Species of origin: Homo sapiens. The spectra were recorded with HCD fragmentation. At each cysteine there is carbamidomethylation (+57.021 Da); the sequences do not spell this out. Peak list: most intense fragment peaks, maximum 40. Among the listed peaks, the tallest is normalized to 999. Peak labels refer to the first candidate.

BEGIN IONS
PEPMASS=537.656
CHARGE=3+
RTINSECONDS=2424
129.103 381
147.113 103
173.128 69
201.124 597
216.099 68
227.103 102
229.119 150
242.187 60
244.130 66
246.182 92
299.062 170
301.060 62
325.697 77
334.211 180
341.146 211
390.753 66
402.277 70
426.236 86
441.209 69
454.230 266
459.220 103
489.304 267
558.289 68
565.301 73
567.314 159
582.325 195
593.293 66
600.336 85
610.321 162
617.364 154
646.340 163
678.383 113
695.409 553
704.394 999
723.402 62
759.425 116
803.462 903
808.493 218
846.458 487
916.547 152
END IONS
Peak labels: 147.11 is y1 +K, 246.18 is y2 +V, 173.13 is y3^2 +V, 489.30 is y5 +SG, 617.36 is y6 +Q, 704.39 is y7 +S, 803.46 is y8 +V, 916.55 is y9 +L, 242.19 is b2 +IK, 582.33 is b5 +PEN, 695.41 is b6 +I, 808.49 is b7 +L, 129.10 is y1-H2O, 600.34 is y6-NH3, 565.30 is b5-NH3, 678.38 is b6-NH3, 216.10 is internal SQ, 227.10 is internal PE, 244.13 is internal SGV, 341.15 is internal PEN, 454.23 is internal PENI, 567.31 is internal PENIL
Match: IKPENILVSQSGVVK (very high, 99%)
Modified residues: none; Elemental formula: C72H127N19O22; Theoretical neutral mass: 1609.9403 Da; Matched intensity: 66%; From protein: Cyclin-dependent kinase-like 2 (CDKL2, Q92772); Protein positions: 127-141; Protein's organism: Homo sapiens; Order not fixed by the main ion series: I1-K2, P3-N5, S11-G12